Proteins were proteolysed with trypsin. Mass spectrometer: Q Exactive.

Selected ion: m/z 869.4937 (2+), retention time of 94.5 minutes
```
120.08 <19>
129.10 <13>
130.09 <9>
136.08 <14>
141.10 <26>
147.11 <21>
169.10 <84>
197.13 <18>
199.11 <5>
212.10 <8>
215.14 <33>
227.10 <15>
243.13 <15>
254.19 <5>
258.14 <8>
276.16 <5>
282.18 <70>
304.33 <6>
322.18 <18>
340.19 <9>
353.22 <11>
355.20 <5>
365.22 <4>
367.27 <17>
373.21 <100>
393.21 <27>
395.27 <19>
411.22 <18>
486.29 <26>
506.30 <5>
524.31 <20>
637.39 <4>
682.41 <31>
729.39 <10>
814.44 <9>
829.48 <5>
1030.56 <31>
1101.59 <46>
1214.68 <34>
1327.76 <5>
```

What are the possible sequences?
ELPALIASNFPVLPEK (very high)

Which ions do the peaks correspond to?
mz,ion
147.11,y1
276.16,y2
373.21,y3
486.29,y4
682.41,y6
829.48,y7
1030.56,y9
1101.59,y10
1214.68,y11
1327.76,y12
243.13,b2
340.19,b3
411.22,b4
524.31,b5
637.39,b6
129.10,y1-H2O
130.09,y1-NH3
258.14,y2-H2O
355.20,y3-H2O
322.18,b3-H2O
393.21,b4-H2O
506.30,b5-H2O
215.14,a2
141.10,int. PA-CO
169.10,int. PA
197.13,int. PV
199.11,int. PE-CO
227.10,int. PE
282.18,int. LPA
395.27,int. LPAL
120.08,F immonium

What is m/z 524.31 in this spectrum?
m/z 524.31 corresponds to b5, i.e. the first 5 residues (ELPAL), charge 1+.

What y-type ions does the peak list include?
y1, y2, y3, y4, y6, y7, y9, y10, y11 and y12.